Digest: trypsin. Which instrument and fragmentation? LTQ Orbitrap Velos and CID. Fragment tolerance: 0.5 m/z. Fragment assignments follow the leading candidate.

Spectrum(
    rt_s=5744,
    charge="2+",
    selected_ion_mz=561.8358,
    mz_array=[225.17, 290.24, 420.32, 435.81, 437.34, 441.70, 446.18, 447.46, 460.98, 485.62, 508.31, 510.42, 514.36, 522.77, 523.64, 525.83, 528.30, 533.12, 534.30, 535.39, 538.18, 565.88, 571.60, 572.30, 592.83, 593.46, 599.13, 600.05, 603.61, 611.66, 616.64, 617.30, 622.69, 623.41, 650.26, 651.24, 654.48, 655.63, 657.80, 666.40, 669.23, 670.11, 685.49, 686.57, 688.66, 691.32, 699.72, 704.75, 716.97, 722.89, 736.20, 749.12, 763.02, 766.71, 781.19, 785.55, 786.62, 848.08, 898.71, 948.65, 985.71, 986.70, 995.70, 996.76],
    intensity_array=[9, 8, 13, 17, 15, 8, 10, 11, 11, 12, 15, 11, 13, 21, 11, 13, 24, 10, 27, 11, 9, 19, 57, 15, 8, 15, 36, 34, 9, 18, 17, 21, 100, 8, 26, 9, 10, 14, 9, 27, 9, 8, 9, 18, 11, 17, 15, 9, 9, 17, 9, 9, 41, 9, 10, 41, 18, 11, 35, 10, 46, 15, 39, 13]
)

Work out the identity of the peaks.
571.60 = y5, 686.57 = y6, 785.55 = y7, 898.71 = y8, 985.71 = y9, 225.17 = b2, 437.34 = b4, 948.65 = b9, 534.30 = b5-H2O, 535.39 = b5-H2O 13C, 786.62 = y7 13C, 986.70 = y9 13C

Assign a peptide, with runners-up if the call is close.
HSLVDILVAR 0.99

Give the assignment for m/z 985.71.
m/z 985.71 corresponds to y9, i.e. the last 9 residues (SLVDILVAR), charge 1+.

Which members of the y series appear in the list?
y5, y6, y7, y8 and y9.

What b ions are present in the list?
b2, b4 and b9.

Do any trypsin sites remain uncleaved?
Zero missed sites.